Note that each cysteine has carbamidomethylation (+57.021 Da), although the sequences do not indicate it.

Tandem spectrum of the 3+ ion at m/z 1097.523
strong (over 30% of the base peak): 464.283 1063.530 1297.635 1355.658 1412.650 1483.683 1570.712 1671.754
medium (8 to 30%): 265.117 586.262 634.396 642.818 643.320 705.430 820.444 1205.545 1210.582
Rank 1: KSPHSLYDENLATYTSADSFDQDAAVGFIK
Certainty: highly likely, 90%
Other candidates: -
Modified residues: none
Share of listed intensity explained: 97%
Bond coverage: 14 of 29
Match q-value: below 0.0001
Organism: Streptococcus mutans
Precursor neutral mass: 3289.547 Da
Annotation: 464.283 is y4, 634.396 is y6, 705.430 is y7, 820.444 is y8, 1063.530 is y10, 1210.582 is y11, 1297.635 is y12, 1412.650 is y13, 1483.683 is y14, 1570.712 is y15, 1671.754 is y16, 586.262 is b10(2+), 642.818 is b11(2+), 1355.658 is b12, 265.117 is int. TY, 643.320 is b11(2+) isotope

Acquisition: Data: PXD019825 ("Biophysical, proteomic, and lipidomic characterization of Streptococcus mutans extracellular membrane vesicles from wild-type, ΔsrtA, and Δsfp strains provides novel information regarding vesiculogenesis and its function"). The sample is from Streptococcus mutans serotype C. Protease used: trypsin. What were the spectra measured on? Q Exactive HF.